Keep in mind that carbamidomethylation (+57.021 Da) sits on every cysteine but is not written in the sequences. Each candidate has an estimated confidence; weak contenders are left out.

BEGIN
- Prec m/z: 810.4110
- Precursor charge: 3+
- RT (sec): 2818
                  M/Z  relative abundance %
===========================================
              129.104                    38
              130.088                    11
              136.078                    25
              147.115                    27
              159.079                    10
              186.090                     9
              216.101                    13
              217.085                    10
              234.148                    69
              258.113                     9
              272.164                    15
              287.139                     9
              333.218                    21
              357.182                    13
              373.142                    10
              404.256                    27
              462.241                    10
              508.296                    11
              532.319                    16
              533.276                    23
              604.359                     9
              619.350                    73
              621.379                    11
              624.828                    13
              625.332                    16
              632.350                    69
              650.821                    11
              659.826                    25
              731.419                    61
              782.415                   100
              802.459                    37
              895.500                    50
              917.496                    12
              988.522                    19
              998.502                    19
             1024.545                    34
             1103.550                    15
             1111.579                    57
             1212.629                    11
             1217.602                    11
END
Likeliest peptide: KFDAAVVAN[Deamidated]ADNTSELYSQAVSK (prob. 98%)
Modified residues: deamidation on N9; Molecular formula: C105H165N27O39; Theoretical neutral mass: 2428.1758 Da; Precursor error: +14.5 ppm; Backbone bonds with an ion: 18 of 22; Protein: Small ribosomal subunit protein bS20 (rpsT, A0A1D2LFN6); Residues whose order the peaks leave open: K1-A4, N9-A10
Fragment ions:
ion	m/z
y1	147.115
y2	234.148
y3	333.218
y4	404.256
y5	532.319
y6	619.350
y7	782.415
y8	895.500
y9	1024.545
y10	1111.579
y11	1212.629
b4	462.241
b5	533.276
b6	632.350
b7	731.419
b8	802.459
b10	988.522
b11	1103.550
b12	1217.602
b13++	659.826
y1-H2O	129.104
y1-NH3	130.088
b13-H2O++	650.821
internal NT	216.101
internal SE	217.085
internal DAA	258.113
internal SQA	287.139
internal DAAV	357.182
internal AN[Deamidated]AD	373.142
imm. Y	136.078

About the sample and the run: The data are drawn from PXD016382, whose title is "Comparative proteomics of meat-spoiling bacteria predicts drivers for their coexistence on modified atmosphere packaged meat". Sample conditions: material: bacterial cells; medium: meat simulation medium; time: exponential growth phase. Proteins were subjected to digestion with trypsin. Mass spectrometer Q Exactive HF-X, fragmentation HCD.